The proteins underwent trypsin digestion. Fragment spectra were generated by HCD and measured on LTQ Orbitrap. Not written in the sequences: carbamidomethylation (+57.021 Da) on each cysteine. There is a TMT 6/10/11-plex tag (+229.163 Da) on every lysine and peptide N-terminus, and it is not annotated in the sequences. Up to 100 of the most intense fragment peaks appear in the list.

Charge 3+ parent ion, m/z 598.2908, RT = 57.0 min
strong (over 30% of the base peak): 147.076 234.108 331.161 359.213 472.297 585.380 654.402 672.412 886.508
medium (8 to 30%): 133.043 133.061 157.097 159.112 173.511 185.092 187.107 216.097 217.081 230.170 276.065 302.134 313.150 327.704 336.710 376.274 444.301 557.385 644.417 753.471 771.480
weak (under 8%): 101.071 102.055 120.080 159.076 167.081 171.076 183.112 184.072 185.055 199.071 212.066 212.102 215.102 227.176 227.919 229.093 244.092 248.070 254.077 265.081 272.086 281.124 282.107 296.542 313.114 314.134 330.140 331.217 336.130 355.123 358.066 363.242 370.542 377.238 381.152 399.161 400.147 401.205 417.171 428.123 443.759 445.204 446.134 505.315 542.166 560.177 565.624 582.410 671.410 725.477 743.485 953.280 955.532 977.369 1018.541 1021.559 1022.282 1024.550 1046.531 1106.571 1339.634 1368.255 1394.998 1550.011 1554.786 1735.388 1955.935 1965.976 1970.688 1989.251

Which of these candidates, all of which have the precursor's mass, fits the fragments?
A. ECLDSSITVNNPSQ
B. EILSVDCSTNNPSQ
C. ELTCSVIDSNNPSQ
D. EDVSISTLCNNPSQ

Answer: B
Looking at matched b and y ions, we get 6 for A, 11 for B, 6 for C and 5 for D.

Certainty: near certain
Ion assignments: {"b4+": 672.412, "b3+": 585.380, "y1+": 147.076, "b4-H2O+": 654.402, "b2+": 472.297, "y3+": 331.161, "b6+": 886.508, "b1+": 359.213, "y2+": 234.108, "C(cam) immonium": 133.043, "whole tag": 230.170, "b5+": 771.480, "int. PS": 185.092, "b5-H2O+": 753.471, "y3-H2O+": 313.150, "int. SV": 187.107, "int. SVD": 302.134, "int. SV-CO": 159.112, "int. PS-CO": 157.097, "a2+": 444.301, "a3+": 557.385, "y2-H2O+": 216.097, "int. DC": 276.065, "y2-NH3+": 217.081, "a4+": 644.417, "int. NP": 212.102, "int. TNN": 330.140, "int. VD": 215.102, "a1+": 331.217, "b7+": 1046.531, "a5+": 743.485, "int. NN": 229.093, "int. STNN": 417.171, "int. CS": 248.070, "Q immonium": 101.071, "y4+": 445.204, "int. PS-H2O": 167.081, "E immonium": 102.055, "y3-NH3+": 314.134, "a7+": 1018.541, "int. IL": 227.176}